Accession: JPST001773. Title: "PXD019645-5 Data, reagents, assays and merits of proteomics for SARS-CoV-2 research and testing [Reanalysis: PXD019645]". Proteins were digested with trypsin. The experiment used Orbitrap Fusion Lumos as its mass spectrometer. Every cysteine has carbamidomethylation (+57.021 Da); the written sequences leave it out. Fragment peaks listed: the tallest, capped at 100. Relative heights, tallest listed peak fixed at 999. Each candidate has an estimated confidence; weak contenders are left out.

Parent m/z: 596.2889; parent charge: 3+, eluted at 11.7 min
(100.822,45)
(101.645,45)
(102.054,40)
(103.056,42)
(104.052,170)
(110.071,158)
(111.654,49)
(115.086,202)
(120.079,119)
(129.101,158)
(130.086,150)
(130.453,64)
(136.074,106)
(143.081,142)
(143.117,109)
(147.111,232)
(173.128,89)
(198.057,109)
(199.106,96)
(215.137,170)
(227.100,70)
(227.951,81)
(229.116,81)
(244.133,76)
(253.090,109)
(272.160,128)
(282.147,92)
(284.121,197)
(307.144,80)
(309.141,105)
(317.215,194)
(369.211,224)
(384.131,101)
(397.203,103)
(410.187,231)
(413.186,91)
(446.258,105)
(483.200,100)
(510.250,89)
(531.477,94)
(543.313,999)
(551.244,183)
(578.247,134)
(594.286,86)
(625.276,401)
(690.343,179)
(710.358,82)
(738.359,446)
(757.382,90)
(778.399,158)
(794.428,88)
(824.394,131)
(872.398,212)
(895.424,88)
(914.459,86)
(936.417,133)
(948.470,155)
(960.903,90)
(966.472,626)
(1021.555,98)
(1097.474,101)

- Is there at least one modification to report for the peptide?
  Yes. Mods: oxidation on M11.

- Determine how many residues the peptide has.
  16 residues long.

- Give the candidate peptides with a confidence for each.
  1) AAVMHDILDMM(+15.99)PEGIK | probable, 95%

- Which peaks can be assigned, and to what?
  y(1) at 147.111 | y(3) at 317.215 | y(4) at 446.258 | y(5) at 543.313 | y(5)^2+ at 272.160 | y(6) at 690.343 | y(8) at 936.417 | b(2) at 143.081 | b(5) at 510.250 | b(6) at 625.276 | b(7) at 738.359 | b(9) at 966.472 | y(1)-H2O at 129.101 | y(1)-NH3 at 130.086 | b(9)-H2O at 948.470 | a(2) at 115.086 | int(DI) at 229.116 | int(HD) at 253.090 | int(MHD) at 384.131 | int(VMHD) at 483.200 | imm E at 102.054 | imm M at 104.052 | imm H at 110.071

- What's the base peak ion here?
  The annotation at m/z 543.313 is y(5), which stands for the last 5 residues (PEGIK), charge 1+.

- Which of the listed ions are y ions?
  y1, y3, y4, y5, y6 and y8.